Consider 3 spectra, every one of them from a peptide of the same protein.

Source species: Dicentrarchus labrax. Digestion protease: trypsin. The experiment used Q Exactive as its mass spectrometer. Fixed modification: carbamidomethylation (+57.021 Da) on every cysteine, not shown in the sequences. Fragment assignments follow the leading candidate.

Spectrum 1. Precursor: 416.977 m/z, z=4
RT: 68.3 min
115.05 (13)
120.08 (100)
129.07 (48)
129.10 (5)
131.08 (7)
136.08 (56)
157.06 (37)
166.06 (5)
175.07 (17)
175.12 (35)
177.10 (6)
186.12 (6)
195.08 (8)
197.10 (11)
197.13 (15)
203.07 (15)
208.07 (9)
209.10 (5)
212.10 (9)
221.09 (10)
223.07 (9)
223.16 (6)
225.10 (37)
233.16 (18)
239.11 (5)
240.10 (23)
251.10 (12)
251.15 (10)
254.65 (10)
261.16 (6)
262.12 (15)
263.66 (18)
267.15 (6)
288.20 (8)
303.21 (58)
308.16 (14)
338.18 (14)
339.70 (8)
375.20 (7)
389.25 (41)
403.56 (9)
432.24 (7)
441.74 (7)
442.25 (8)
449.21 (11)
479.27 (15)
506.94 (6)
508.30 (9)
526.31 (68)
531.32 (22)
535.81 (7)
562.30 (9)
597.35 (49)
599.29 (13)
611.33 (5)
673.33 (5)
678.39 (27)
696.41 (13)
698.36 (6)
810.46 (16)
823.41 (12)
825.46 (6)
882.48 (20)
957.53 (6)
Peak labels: {"Imm-F": 120.08, "y4": 526.31, "y5": 597.35, "y3": 389.25, "internal-SH": 225.10, "y1": 175.12, "b2-H2O": 240.10, "internal-LF-CO": 233.16, "y4 2+": 263.66, "y7": 810.46, "y8 2+": 479.27, "internal-FN": 262.12, "internal-ISH": 338.18, "y6": 696.41, "internal-SH-CO": 197.10, "y4-H2O 2+": 254.65, "internal-HL": 251.15, "y4-H2O": 508.30, "y2": 288.20, "y9 2+": 535.81, "internal-LFN": 375.20, "y11 3+": 432.24, "y8": 957.53, "y3-H2O 2+": 186.12, "internal-HL-CO": 223.16, "internal-LF": 261.16, "internal-HT": 239.11, "internal-AH": 209.10}
Best hit: EQISHLFNVAHTLR, probability 99%

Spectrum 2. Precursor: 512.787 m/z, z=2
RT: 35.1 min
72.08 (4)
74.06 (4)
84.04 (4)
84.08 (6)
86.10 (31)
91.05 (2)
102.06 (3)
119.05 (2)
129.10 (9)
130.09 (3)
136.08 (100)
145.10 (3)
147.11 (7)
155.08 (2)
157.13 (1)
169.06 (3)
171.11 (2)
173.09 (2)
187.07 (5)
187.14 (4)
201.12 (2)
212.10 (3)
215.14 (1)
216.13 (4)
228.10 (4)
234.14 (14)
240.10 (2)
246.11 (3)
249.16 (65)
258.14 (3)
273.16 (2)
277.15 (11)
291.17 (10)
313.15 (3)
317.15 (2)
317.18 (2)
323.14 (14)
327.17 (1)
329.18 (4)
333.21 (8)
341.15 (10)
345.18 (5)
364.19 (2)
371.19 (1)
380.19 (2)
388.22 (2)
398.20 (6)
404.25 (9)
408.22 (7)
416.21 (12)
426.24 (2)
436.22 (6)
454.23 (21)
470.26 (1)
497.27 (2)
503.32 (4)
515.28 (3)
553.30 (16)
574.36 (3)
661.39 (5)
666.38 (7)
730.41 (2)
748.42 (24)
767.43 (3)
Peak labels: {"Imm-Y": 136.08, "a2": 249.16, "Imm-L/I": 86.10, "y8": 748.42, "y2": 234.14, "b2": 277.15, "y4": 404.25, "y1-H2O": 129.10, "y3": 333.21, "y1": 147.11, "Imm-K-NH3": 84.08, "y7": 661.39, "internal-SSAV": 345.18, "y5": 503.32, "Imm-V": 72.08, "y2-H2O": 216.13, "internal-SAVA": 329.18, "internal-SSA-H2O": 228.10, "internal-SAV": 258.14, "y1-NH3": 130.09, "y6": 574.36, "internal-SSA": 246.11, "internal-LS": 201.12, "y8-H2O": 730.41, "internal-AV": 171.11, "b3": 364.19}
Best hit: YLSSAVAVSK, probability 99%

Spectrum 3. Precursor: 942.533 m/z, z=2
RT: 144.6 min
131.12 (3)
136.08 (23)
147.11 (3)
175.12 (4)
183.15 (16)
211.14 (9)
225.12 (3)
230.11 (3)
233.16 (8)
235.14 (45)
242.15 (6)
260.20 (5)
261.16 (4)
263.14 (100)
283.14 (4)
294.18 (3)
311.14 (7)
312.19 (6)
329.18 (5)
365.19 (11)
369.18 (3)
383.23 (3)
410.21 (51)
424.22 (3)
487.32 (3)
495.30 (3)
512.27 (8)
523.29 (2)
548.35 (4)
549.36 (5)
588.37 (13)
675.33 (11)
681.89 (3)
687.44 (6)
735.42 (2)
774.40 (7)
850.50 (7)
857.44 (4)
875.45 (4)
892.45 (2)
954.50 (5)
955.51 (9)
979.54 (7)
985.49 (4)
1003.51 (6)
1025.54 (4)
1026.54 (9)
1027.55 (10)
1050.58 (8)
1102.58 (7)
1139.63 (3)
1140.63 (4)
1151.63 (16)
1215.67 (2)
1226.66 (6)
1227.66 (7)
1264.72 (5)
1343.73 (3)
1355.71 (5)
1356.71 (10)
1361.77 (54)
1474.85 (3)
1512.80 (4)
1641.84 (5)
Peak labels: {"b2": 263.14, "y12": 1361.77, "b3": 410.21, "a2": 235.14, "Imm-Y": 136.08, "y10": 1151.63, "internal-LP-CO": 183.15, "y5": 588.37, "internal-PITAEY": 675.33, "internal-LP": 211.14, "internal-FL-CO": 233.16, "y9": 1050.58, "internal-PITAE": 512.27, "y7": 850.50, "internal-YF": 311.14, "y8": 979.54, "internal-PIT": 312.19, "y6": 687.44, "internal-VTQ": 329.18, "y11": 1264.72, "y2": 260.20, "internal-FL": 261.16, "internal-YF-CO": 283.14, "y4": 487.32, "internal-YFL": 424.22, "internal-PIT-H2O": 294.18, "y1": 147.11, "a4": 495.30, "internal-TQ": 230.11, "internal-PITA": 383.23, "y13": 1474.85, "b4": 523.29}
Best hit: VYFLPITAEYVTQVIK, probability 99%

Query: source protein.
Multifunctional protein CAD (cad, A0A8C4HKD8).